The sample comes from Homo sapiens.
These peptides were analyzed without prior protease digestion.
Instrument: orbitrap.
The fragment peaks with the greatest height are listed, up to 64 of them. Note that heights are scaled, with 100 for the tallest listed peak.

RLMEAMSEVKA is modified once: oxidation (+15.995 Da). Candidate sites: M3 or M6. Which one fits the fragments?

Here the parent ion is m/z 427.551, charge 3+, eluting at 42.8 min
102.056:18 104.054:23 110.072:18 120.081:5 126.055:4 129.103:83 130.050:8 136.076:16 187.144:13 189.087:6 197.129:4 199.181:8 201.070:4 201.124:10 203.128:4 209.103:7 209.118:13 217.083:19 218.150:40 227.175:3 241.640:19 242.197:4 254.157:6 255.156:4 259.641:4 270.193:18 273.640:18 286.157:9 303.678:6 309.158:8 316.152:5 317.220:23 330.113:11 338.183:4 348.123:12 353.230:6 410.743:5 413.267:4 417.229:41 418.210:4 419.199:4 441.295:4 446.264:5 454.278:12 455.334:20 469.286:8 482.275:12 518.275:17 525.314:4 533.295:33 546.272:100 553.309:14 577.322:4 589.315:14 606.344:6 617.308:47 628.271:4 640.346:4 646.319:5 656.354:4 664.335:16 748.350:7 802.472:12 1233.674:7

So it is M3: RLM(ox)EAMSEVKA. Evidence: b3+ at 417.229, b4+ at 546.272 and b5+ at 617.308. Fits M3. Does not fit M6.

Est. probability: 0.99
Peak labels: {"546.272": "b4+", "617.308": "b5+", "417.229": "b3+", "218.150": "y2+", "533.295": "y5+", "104.054": "imm. M", "317.220": "y3+", "217.083": "int. SE", "270.193": "b2+", "273.640": "b4++", "102.056": "imm. E", "518.275": "a4+", "664.335": "y6+", "589.315": "a5+", "553.309": "b5-CH4SO+", "209.118": "b3++", "348.123": "int. M(ox)EA", "482.275": "b4-CH4SO+", "330.113": "int. M(ox)EA-H2O", "201.124": "y2-NH3+", "309.158": "b5++", "748.350": "b6+", "353.230": "b3-CH4SO+", "189.087": "int. SE-CO", "446.264": "y4+", "316.152": "int. SEV", "646.319": "y6-H2O+", "242.197": "a2+"}